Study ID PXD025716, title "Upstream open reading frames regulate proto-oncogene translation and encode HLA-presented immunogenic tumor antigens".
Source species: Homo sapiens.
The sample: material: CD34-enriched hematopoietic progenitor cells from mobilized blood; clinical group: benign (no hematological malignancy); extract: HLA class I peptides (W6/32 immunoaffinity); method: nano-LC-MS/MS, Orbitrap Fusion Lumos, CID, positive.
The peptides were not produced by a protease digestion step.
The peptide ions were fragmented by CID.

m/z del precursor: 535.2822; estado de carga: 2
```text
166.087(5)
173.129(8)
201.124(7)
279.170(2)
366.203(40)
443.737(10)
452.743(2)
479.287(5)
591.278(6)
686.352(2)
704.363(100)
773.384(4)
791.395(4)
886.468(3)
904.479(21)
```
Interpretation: FQSDLLSIF (confident)
Mods: none
Calculated mass: 1068.5492 Da
Precursor mass error: +0.6 ppm
Bonds covered: 4 of 8
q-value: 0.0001
Precursor neutral mass: 1068.550 Da
Peak assignments: 166.087 = y1+ | 173.129 = int. LS-CO | 201.124 = int. LS | 279.170 = y2+ | 366.203 = y3+ | 479.287 = y4+ | 591.278 = b5+ | 686.352 = b6-H2O+ | 704.363 = b6+ | 773.384 = b7-H2O+ | 791.395 = b7+ | 886.468 = b8-H2O+ | 904.479 = b8+